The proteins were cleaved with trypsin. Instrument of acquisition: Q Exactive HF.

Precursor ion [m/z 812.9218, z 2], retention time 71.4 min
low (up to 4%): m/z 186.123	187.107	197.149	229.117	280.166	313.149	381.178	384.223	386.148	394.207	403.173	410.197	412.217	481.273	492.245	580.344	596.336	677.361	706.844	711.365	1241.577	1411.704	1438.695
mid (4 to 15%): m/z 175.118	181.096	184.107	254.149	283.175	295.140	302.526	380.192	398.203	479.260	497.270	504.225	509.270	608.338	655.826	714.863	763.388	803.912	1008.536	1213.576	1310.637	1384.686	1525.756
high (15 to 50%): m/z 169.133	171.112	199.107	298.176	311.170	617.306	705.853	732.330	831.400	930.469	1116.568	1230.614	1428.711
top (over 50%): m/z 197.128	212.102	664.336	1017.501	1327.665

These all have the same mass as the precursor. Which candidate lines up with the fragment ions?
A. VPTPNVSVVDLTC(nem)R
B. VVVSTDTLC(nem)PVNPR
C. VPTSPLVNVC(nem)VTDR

Candidate A. Matched b and y ions per candidate: 21 for A, 3 for B and 9 for C.

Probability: 0.99
Fragment assignments: {"y_11": 1327.665, "y_8": 1017.501, "y_11++": 664.336, "internal PN": 212.102, "b_2": 197.128, "y_4": 617.306, "y_6": 831.400, "y_9": 1116.568, "y_12": 1428.711, "a_2": 169.133, "internal PT": 199.107, "internal PNV": 311.170, "b_3": 298.176, "y_10": 1230.614, "y_7": 930.469, "y_5": 732.330, "internal PT-CO": 171.112, "y_12-H2O++": 705.853, "internal TPN-H2O": 295.140, "y_12++": 714.863, "b_5": 509.270, "y_13++": 763.388, "y_1": 175.118, "y_3": 504.225, "internal PNVS": 398.203, "y_11-NH3++": 655.826, "internal PN-CO": 184.107, "internal PT-H2O": 181.096, "b_6": 608.338, "prec-H2O++": 803.912, "b_10": 1008.536, "y_13": 1525.756, "y_11-NH3": 1310.637, "internal PNVSV": 497.270, "y_10-NH3": 1213.576, "internal DL": 229.117, "a_6": 580.344, "internal TPNV": 412.217, "y_2-NH3": 386.148, "b_5-NH3": 492.245, "internal PNVSVV": 596.336, "y_2": 403.173, "internal TPN": 313.149, "b_7-H2O": 677.361, "a_5": 481.273, "b_3-H2O": 280.166, "internal VS": 187.107}